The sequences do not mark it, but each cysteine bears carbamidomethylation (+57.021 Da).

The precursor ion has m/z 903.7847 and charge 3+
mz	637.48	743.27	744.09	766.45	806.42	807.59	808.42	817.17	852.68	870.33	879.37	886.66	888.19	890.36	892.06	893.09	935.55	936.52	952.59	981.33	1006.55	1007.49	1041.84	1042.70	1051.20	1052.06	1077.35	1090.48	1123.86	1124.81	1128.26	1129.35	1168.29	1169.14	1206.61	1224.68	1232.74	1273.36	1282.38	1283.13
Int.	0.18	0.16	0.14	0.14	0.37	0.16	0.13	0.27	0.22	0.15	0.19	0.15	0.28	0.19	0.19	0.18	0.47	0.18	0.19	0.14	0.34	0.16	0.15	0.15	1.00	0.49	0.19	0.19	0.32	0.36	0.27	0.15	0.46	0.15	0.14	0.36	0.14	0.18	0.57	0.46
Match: FNLSFPALKENLEEAAENLDSMVK (firm, 99%)
Matched intensity: 62%
Cleavages seen: 13 of 23
Stretches of unproven order: F1-N2, P6-L8, K9-E13, N18-D20, S21-M22
Matched peaks:
y7 806.42
y7 13C 807.59
b14^2+ 817.17
b15^2+ 852.68
b16^2+ 888.19
b8 890.36
y8 935.55
y8 13C 936.52
b17^2+ 952.59
y9 1006.55
y9 13C 1007.49
y19^2+ 1051.20
y10 1077.35
b20^2+ 1123.86
y20^2+ 1124.81
y21^2+ 1168.29
y11 1206.61
y22^2+ 1224.68
b22^2+ 1232.74
b23^2+ 1282.38

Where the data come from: Derived from Magallana gigas. The sample: material: gill mitochondria; extract: phosphoprotein-enriched mitochondrial proteins. enzyme=trypsin. Expect fragment mass errors of up to 0.5 m/z.